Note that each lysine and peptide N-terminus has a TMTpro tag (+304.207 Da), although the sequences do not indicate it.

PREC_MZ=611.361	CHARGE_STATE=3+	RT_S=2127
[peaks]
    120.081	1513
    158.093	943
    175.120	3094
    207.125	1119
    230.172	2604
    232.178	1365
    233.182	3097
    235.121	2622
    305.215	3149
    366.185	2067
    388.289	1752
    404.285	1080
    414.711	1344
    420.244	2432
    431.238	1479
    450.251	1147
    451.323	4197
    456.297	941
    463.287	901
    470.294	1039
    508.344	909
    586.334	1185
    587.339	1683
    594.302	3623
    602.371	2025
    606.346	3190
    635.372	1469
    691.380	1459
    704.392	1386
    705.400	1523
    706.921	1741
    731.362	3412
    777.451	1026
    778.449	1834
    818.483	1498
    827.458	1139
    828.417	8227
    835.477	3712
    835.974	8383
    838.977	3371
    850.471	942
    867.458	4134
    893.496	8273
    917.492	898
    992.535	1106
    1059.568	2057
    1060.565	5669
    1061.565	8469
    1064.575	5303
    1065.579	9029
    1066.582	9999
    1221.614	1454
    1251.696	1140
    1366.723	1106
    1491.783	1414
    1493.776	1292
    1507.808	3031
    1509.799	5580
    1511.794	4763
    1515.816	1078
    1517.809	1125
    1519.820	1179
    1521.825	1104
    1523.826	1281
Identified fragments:
m/z 305.22: intact tag
m/z 420.24: b1+
m/z 451.32: y1+
m/z 470.29: b3++
m/z 691.38: b7++
m/z 706.92: y7++
m/z 893.50: y5+
Proposed peptide: DSKPETDK 85%
Mods: only the fixed ones
Theoretical neutral mass: 1831.0509 Da
Bond coverage: 3 of 7
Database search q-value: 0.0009
Source protein: Zinc finger and BTB domain-containing protein 38 (Zbtb38, Q3LR78)
Location: 754-761
Protein's organism: Mus musculus
Order taken from the database: S2-K3, P4-D7

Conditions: The sample originates from Mus musculus. Peptides were produced with trypsin as the protease. Instrument used: Orbitrap Exploris 480. Fragmentation used: HCD.